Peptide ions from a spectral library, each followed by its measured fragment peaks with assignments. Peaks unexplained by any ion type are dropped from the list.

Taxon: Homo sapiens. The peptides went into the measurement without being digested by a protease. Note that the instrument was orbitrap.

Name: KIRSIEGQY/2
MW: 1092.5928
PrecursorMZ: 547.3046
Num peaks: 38
84.04 30 imm E-H2O
84.08 89 imm K-NH3
86.10 43 imm L/I
101.07 30 imm Q
102.06 13 imm E
136.08 100 imm Y
173.13 5 int. SI-CO
182.08 96 y1+
186.09 39 int. GQ
201.12 4 int. SI
292.13 18 y2-H2O+
293.11 48 y2-NH3+
297.12 4 int. EGQ-H2O
310.14 3 y2+
315.13 3 int. EGQ
350.14 23 y3-NH3+
364.23 4 b6++
392.74 4 b7++
398.29 4 b3+
448.26 3 b8-NH3++
456.77 4 b8++
485.32 4 b4+
570.41 15 a5+
581.38 4 b5-NH3+
598.40 24 b5+
699.45 7 a6+
710.42 16 b6-NH3+
727.45 73 b6+
767.45 4 b7-NH3+
784.47 65 b7+
835.40 15 y7-NH3+
852.42 24 y7+
884.53 19 a8+
895.50 5 b8-NH3+
912.53 51 b8+
948.48 6 y8-NH3+
965.49 5 y8+
1093.59 29 prec+
Match confidence: near certain

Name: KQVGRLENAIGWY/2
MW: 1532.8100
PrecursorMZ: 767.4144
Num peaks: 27
136.08 24 imm Y
159.09 85 imm W
182.08 16 y1+
216.11 22 int. GW-CO
239.15 6 b2-H2O+
240.14 5 b2-NH3+
244.11 57 int. GW
356.23 2 b3+
357.19 2 int. IGW
368.16 16 y2+
425.18 3 y3+
569.35 3 b5+
676.87 3 b12++
811.48 8 b7+
925.53 8 b8+
968.57 17 a9+
996.56 52 b9+
1081.65 39 a10+
1092.61 3 b10-NH3+
1109.64 71 b10+
1138.67 6 a11+
1149.64 3 b11-NH3+
1166.67 100 b11+
1178.59 11 y10+
1277.68 13 y11+
1405.72 13 y12+
1533.81 25 prec+
Match confidence: near certain

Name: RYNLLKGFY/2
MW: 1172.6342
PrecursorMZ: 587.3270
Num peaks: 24
84.08 55 imm K-NH3
86.10 52 imm L/I
87.06 2 imm N
120.08 36 imm F
136.08 47 imm Y
177.10 35 int. GF-CO
182.08 36 y1+
186.13 2 int. KG
205.10 16 int. GF
329.15 14 y2+
333.19 3 int. KGF
414.25 9 b7-H2O++
423.25 9 b7++
434.22 9 b3+
496.79 5 b8++
514.27 16 y4+
519.30 14 a4+
547.30 29 b4+
632.39 37 a5+
643.35 3 b5-NH3+
660.38 100 b5+
771.45 4 b6-NH3+
788.48 64 b6+
845.50 27 b7+
Match confidence: near certain

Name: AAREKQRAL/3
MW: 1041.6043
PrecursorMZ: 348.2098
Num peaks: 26
84.04 13 imm E-H2O
84.08 39 imm K-NH3
86.10 100 imm L/I
101.07 6 imm Q
102.06 6 imm E
112.09 4 imm R-NH3
115.09 15 a2+
132.10 25 y1+
143.08 5 b2+
228.14 2 int. AR
285.17 2 int. QR
299.18 4 b3+
359.24 10 y3+
400.23 2 a4+
414.25 4 int. REK
420.75 2 b7++
428.23 4 b4+
442.26 2 y7-NH3++
450.77 3 y7++
470.27 7 y4-NH3+
477.28 2 y8-H2O++
477.78 8 y8-NH3++
485.28 10 int. AREK
487.30 23 y4+
556.32 5 b5+
971.58 37 y8+
Match confidence: near certain

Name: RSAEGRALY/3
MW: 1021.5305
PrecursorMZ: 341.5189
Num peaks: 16
84.05 10 imm E-H2O
86.10 24 imm L/I
102.06 11 imm E
112.09 2 imm R-NH3
136.08 100 imm Y
182.08 46 y1+
244.14 4 b2+
287.18 6 a3+
315.18 12 b3+
364.69 10 b7++
421.24 6 b8++
444.22 3 b4+
579.33 9 y5+
657.34 19 b6+
708.37 1 y6+
1022.54 17 prec+
Match confidence: near certain